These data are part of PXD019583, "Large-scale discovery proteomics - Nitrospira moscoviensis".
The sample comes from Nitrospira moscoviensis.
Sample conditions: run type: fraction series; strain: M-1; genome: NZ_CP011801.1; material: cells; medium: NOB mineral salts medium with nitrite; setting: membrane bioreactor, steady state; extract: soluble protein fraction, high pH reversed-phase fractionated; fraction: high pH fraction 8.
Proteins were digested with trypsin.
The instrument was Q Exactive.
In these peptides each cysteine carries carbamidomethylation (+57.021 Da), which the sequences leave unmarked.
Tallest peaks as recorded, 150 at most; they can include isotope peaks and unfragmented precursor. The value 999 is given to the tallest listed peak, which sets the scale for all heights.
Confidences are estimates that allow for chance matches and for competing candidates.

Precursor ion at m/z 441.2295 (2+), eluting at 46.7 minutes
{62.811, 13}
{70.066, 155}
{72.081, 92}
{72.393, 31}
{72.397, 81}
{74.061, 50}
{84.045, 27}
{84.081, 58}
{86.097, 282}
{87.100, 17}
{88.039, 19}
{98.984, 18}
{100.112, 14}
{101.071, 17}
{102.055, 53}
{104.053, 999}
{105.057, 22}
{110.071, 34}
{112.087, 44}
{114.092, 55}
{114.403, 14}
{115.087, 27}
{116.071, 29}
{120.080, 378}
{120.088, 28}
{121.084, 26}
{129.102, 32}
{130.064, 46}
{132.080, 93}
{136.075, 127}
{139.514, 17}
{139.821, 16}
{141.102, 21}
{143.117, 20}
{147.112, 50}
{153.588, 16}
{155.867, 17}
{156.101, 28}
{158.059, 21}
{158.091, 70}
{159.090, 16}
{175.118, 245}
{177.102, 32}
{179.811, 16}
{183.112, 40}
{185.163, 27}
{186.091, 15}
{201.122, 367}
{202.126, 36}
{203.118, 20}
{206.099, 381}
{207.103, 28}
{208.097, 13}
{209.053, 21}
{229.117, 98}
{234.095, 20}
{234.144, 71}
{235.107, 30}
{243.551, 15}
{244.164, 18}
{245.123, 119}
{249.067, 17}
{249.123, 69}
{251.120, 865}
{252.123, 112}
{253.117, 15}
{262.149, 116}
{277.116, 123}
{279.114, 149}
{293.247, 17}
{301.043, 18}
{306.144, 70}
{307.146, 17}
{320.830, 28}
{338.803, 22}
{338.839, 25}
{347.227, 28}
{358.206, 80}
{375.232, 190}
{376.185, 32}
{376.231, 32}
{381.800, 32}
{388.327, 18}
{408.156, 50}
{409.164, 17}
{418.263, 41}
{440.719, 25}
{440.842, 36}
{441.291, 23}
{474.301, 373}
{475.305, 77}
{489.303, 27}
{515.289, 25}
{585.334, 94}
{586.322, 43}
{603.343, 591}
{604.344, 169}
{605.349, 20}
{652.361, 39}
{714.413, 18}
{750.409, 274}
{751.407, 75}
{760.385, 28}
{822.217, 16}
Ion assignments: 72.08 immonium V, 84.05 immonium E-H2O, 86.10 immonium L/I, 87.10 immonium L/I iso1, 102.06 immonium E, 104.05 immonium M, 105.06 immonium M iso1, 112.09 immonium R-NH3, 120.08 immonium F, 121.08 immonium F iso1, 158.09 y1-NH3, 175.12 y1, 183.11 int. LS-H2O, 201.12 int. LS, 202.13 int. LS iso1, 245.12 y2-NH3, 249.12 int. FE-CO, 251.12 a2, 252.12 a2 iso1, 262.15 y2, 277.12 int. FE, 279.11 b2, 358.21 y3-NH3, 375.23 y3, 376.19 int. FEV, 408.16 b3, 474.30 y4, 475.31 y4 iso1, 585.33 y5-H2O, 603.34 y5, 604.34 y5 iso1, 605.35 y5 iso2, 750.41 y6, 751.41 y6 iso1
Sequence: MFEVLSR (0.99)
Precursor error: -3.7 ppm
Explained intensity: 70%
Source protein: Aspartokinase (lysC, A0A0K2GIY5)
Precursor neutral mass: 880.444 Da
Probably co-isolated: DLYAALSK/2 at m/z 440.74, with 147.11 y1, 229.12 b2, 234.14 y2, 347.23 y3, 418.26 y4, 489.30 y5, 652.36 y6